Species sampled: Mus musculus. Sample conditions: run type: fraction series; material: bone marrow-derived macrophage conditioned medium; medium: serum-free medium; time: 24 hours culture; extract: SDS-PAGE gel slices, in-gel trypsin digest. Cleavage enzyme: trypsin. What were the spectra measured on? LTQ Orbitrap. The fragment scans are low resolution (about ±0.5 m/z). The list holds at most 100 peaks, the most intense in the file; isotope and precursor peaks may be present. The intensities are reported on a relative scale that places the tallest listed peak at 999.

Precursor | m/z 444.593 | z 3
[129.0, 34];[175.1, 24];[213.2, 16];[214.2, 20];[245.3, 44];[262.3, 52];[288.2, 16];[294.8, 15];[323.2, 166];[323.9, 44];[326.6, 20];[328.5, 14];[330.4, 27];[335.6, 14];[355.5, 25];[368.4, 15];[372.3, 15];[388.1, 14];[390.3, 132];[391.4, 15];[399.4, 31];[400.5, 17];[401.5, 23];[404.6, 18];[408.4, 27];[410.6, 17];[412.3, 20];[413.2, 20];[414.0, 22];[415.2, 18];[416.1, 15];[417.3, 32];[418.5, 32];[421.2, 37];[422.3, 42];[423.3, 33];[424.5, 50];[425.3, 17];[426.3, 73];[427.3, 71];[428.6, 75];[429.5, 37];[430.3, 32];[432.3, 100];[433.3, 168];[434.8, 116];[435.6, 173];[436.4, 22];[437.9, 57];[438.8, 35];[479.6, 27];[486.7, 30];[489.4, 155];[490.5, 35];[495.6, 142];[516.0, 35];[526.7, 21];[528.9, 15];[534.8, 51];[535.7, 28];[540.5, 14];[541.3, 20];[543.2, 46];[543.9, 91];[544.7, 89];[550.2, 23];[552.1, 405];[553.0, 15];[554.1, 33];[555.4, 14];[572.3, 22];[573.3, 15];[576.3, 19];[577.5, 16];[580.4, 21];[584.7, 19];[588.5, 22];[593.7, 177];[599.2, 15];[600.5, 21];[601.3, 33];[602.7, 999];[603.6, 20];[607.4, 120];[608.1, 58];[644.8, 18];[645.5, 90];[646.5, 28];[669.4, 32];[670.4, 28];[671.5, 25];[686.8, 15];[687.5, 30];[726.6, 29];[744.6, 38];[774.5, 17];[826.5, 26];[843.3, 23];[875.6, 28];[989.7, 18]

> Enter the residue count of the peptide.
Number of residues: 12.

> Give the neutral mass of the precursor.
Computed: 1330.757 Da. Method: (m/z − 1.00728) × 3.

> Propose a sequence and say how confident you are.
KTLNTEGVVKSR [99%]

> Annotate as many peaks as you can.
175.1 (y1), 262.3 (y2), 323.2 (y6^2+), 390.3 (y3), 391.4 (y3 13C), 489.4 (y4), 490.5 (y4 13C), 495.6 (y9^2+), 552.1 (y10^2+), 588.5 (y5), 593.7 (y11-18^2+), 602.7 (y11^2+), 645.5 (y6), 646.5 (y6 13C), 687.5 (b6), 744.6 (b7), 875.6 (y8)

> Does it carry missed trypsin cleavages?
Missed cleavage count: 2; located after K1 and K10.

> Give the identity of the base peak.
mz=602.7; ion=y11^2+; description=the last 11 residues (TLNTEGVVKSR), charge 2+

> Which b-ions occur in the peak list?
b6 and b7.